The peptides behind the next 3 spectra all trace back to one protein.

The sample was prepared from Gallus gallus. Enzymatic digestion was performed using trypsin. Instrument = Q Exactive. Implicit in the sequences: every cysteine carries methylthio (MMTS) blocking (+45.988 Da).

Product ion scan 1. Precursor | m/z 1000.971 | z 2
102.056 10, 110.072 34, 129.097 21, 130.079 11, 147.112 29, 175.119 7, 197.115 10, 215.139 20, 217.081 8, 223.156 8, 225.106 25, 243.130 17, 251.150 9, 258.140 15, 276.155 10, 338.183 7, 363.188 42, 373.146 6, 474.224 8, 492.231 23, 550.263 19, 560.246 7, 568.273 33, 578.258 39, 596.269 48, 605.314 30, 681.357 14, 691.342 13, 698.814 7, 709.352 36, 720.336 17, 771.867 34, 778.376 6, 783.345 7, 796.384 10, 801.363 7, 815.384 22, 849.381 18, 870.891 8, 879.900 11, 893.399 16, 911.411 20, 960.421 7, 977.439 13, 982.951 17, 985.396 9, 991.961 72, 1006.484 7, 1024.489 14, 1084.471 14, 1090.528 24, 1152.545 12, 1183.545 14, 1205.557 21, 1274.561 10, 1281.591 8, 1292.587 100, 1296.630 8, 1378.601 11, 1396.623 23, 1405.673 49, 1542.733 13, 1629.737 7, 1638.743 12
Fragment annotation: y_1 147.112, y_2 276.155, y_3 363.188, y_4 492.231, y_5 605.314, y_6 720.336, y_7 849.381, y_8 977.439, y_9 1090.528, y_10 1205.557, y_11 1292.587, y_12 1405.673, y_13 1542.733, y_13++ 771.867, y_14 1629.737, y_14++ 815.384, y_15++ 879.900, b_2 243.130, b_5 596.269, b_6 709.352, b_7 796.384, b_8 911.411, b_9 1024.489, b_10 1152.545, b_11 1281.591, b_12 1396.623, b_12++ 698.814, b_14 1638.743, y_4-H2O 474.224, y_8-NH3 960.421, y_11-H2O 1274.561, y_15-H2O++ 870.891, b_5-H2O 578.258, b_6-H2O 691.342, b_7-H2O 778.376, b_8-H2O 893.399, b_9-H2O 1006.484, b_10-NH3++ 568.273, b_12-H2O 1378.601, a_1 102.056, a_2 215.139, a_6 681.357, precursor-H2O++ 991.961, ES internal 217.081, HI-CO internal 223.156, HI internal 251.150, SHI internal 338.183, Imm-H 110.072
Candidate: ELESHISDLQEDLESEK
Match probability: 0.99
Could also be: -

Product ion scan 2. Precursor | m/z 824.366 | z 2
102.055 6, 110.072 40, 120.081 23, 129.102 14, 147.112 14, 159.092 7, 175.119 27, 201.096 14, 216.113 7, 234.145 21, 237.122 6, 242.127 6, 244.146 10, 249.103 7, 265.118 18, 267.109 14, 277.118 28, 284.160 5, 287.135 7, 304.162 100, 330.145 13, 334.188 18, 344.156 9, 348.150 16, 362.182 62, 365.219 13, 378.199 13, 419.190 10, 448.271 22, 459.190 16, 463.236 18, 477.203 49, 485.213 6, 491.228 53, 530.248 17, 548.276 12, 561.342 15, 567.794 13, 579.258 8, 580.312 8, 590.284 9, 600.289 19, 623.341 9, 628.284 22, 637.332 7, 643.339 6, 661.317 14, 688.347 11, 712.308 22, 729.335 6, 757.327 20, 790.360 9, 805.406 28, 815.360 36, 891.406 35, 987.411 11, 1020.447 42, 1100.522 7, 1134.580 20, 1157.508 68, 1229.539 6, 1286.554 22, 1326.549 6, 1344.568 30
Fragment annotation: y_1 175.119, y_2 304.162, y_3 419.190, y_5 661.317, y_6 790.360, y_7 891.406, y_8 1020.447, y_9 1157.508, y_9++ 579.258, y_10 1286.554, y_11++ 712.308, b_3 362.182, b_4 491.228, b_5 628.284, b_6 757.327, b_8 987.411, b_10 1229.539, b_11 1344.568, y_2-NH3 287.135, b_11-H2O 1326.549, a_3 334.188, a_5 600.289, a_6 729.335, precursor-H2O++ 815.360, HE internal 267.109, Imm-E 102.055, Imm-H 110.072
Candidate: (-17.03)-QLHEHETELEDER
Match probability: 0.99
Could also be: -

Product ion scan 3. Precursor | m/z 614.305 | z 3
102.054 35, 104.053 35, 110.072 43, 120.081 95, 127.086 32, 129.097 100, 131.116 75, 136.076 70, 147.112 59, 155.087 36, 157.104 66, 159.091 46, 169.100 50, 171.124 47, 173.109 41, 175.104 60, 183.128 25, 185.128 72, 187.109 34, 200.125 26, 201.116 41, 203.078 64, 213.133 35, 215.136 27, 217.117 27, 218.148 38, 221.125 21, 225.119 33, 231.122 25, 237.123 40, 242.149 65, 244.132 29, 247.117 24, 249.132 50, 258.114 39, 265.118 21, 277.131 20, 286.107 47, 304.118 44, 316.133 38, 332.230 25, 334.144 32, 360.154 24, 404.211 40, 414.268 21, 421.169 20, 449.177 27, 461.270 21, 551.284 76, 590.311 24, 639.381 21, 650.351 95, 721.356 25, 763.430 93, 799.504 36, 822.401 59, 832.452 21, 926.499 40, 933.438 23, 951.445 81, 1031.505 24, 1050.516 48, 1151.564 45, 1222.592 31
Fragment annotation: y_1 147.112, y_3 332.230, y_4 461.270, y_5 590.311, y_6 721.356, y_7 822.401, y_8 951.445, y_9 1050.516, y_10 1151.564, y_11 1222.592, b_2 242.149, y_8-H2O 933.438, b_2-NH3 225.119, Imm-E 102.054, Imm-M 104.053, Imm-F 120.081
Candidate: LQEFTATVETMEEGKK
Match probability: 0.99
Could also be: -

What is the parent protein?
Myosin-11 (MYH11, P10587).